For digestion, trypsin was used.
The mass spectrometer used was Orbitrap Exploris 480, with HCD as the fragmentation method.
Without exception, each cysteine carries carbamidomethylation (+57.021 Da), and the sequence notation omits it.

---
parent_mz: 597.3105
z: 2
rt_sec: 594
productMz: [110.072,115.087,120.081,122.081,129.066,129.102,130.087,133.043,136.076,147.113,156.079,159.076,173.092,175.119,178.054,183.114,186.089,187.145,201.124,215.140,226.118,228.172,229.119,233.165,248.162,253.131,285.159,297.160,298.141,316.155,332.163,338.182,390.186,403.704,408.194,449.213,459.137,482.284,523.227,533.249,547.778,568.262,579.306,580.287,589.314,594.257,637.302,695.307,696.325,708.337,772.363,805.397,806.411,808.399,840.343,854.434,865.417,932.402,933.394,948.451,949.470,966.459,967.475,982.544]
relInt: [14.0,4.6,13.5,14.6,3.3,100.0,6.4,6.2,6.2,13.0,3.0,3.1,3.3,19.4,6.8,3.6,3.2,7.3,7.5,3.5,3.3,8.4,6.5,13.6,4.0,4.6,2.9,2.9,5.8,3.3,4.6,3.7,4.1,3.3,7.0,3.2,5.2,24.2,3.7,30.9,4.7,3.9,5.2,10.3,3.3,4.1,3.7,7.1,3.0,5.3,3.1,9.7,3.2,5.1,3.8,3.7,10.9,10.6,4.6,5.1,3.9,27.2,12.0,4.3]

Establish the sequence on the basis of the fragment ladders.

For the precursor at m/z 597.3105 in charge state 2+, the neutral mass is 1192.606 Da.

The y series is read from the C-terminus and starts from water plus a proton (19.018):
y1 147.113: +128.095 = K
y2 248.162: +101.049 = T
y3 408.194: +160.032 = C(+57.02)
y4 523.227: +115.033 = D
y5 594.257: +71.030 = A
y6 695.307: +101.050 = T
y7 808.399: +113.092 = L/I
y8 865.417: +57.018 = G
y9 966.459: +101.042 = T
Mass difference, last y ion to MH+: 227.15 = tentatively A + R, or K + V, order unknown

From these steps alone: {227.15}TGLTADCTK. I and L are not distinguished.

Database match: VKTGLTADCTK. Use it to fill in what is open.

- VK: calculated 227.163, observed 227.15
The whole peptide comes to 1192.612 Da, against 1192.606 measured.

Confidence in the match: 99%
Explained peaks:
ion	m/z
y1-H2O	129.102
y1-NH3	130.087
immonium C(cam)	133.043
y1	147.113
b2	228.172
y2	248.162
y3-H2O	390.186
y3	408.194
y4	523.227
y10²⁺	547.778
y5	594.257
y6	695.307
y7	808.399
y8	865.417
y9-H2O	948.451
y9	966.459